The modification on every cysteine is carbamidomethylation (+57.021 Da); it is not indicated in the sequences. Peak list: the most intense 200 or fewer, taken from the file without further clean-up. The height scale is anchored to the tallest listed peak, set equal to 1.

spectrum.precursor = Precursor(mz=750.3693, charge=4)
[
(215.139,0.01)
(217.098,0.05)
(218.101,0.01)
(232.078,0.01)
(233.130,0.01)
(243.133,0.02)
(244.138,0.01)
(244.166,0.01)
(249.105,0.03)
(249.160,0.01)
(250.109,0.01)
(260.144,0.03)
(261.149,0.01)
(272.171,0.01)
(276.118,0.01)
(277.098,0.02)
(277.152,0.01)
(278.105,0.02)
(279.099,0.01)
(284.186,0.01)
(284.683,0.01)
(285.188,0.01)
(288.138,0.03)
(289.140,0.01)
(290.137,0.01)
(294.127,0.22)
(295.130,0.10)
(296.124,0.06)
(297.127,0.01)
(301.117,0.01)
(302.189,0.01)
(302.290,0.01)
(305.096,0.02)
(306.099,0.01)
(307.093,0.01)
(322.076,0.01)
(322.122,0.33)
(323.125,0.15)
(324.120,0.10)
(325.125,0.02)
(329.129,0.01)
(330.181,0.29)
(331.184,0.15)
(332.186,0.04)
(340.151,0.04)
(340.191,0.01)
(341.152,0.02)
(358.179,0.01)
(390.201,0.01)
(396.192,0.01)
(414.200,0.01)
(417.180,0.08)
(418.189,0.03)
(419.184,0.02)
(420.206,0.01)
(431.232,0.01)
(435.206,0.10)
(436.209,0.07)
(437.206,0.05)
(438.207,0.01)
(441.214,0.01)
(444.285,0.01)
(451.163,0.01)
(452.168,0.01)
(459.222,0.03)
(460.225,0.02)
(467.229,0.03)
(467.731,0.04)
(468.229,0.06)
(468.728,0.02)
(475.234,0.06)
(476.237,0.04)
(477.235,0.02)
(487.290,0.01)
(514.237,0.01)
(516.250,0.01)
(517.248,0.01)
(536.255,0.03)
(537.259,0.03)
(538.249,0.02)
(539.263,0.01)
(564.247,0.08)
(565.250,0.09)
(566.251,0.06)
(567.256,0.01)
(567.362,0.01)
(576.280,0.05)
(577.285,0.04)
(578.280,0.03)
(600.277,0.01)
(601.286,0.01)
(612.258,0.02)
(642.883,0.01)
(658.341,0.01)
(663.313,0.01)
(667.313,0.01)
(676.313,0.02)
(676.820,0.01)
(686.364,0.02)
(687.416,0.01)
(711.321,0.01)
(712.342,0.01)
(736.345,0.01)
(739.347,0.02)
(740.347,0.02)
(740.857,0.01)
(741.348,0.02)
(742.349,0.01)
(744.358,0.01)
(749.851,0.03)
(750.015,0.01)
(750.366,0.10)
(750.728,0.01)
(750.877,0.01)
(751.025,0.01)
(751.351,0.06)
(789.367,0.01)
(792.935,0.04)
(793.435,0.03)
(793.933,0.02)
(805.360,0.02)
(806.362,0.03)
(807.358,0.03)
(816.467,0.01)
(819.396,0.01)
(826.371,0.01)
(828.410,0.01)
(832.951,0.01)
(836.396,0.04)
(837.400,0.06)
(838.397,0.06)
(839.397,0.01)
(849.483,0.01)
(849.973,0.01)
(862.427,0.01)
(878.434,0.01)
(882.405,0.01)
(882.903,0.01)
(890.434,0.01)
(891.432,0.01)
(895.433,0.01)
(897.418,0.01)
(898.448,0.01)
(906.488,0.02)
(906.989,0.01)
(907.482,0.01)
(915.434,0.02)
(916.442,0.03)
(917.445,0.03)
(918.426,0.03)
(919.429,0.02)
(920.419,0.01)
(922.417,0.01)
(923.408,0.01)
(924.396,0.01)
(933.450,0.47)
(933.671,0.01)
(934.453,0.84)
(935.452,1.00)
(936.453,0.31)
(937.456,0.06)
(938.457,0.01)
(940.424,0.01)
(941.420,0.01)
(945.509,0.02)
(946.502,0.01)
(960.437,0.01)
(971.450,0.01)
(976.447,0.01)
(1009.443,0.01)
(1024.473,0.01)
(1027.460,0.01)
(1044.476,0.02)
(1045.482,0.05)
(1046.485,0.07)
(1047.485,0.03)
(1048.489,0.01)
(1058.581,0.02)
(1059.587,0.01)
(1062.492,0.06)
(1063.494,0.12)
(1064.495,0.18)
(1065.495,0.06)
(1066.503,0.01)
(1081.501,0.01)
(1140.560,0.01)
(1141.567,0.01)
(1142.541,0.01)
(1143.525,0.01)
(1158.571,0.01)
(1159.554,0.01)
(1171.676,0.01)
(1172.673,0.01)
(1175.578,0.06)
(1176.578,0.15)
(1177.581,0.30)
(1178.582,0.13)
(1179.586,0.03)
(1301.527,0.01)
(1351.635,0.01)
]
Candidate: YLAHDPENSCNIGDQILLEESRPLSK 90%
Modified residues: only the fixed ones
Calculated mass: 2997.4502 Da
Mass error: -0.7 ppm
Matched intensity: 9%
Bond coverage: 16 of 25
Source protein: Small ribosomal subunit protein uS17c (rps17, D1J743)
Position in protein: 42-67
Order not shown by the fragments: Y1-L2, A3-H4, P6-E7, G13-Q15, S21-R22, P23-K26
Peak annotations: 330.181: b3-H2O, 750.366: parent^4, 792.935: y14^2, 793.435: y14^2 iso1, 243.133: b4^2, 945.509: y8, 1058.581: y9, 793.933: y14^2 iso2, 906.488: y16^2, 826.371: b7, 1171.676: y10, 600.277: b5, 940.424: b8, 249.160: a2, 642.883: y11^2, 816.467: y7, 1027.460: b9, 1059.587: y9 iso1, 849.483: y15^2, 922.417: b8-H2O, 1172.673: y10 iso1, 906.989: y16^2 iso1, 941.420: b8 iso1, 514.237: b9^2, 1301.527: b11, 1009.443: b9-H2O, 277.152: b2, 923.408: b8-NH3, 687.416: y6, 601.286: b5 iso1, 444.285: y4

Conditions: Sample from Ectocarpus siliculosus. Histones acid-extracted from isolated nuclei, TCA-precipitated, separated on 14% SDS-PAGE; bands excised and digested with trypsin/LysC (or chymotrypsin, ArgC, elastase); nanoLC-MS/MS on Q Exactive HF-X or TripleTOF 6600, Mascot search. Sample details: strain: Ec32; material: histones from isolated nuclei; extract: acid-extracted histones, SDS-PAGE gel band, protease digest. Protease used: trypsin. The mass spectrometer used was Q Exactive HF-X, with HCD as the fragmentation method.